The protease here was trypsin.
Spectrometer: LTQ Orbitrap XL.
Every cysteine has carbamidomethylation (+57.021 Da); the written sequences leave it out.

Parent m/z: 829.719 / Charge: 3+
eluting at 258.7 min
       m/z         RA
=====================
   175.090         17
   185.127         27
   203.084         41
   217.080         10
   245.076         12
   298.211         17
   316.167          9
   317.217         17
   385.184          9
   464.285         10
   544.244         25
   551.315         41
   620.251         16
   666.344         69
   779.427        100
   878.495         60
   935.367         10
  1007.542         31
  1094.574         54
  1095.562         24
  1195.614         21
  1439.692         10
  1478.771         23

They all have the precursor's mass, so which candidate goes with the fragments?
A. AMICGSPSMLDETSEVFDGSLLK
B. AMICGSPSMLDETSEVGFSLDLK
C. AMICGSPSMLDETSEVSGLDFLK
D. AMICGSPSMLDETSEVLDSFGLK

Choose D, AMICGSPSMLDETSEVLDSFGLK. In terms of matched b and y ions, the counts are 10 for A, 10 for B, 10 for C and 14 for D.

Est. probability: 0.99
Marked peaks:
y7: 779.43
y6: 666.34
y8: 878.50
y10: 1094.57
y5: 551.32
b2: 203.08
y9: 1007.54
internal-PSMLD: 544.24
y11: 1195.61
y3: 317.22
a2: 175.09
b6: 620.25
internal-DE: 245.08
y13: 1439.69
internal-SE: 217.08
y4: 464.29
b9: 935.37
b3: 316.17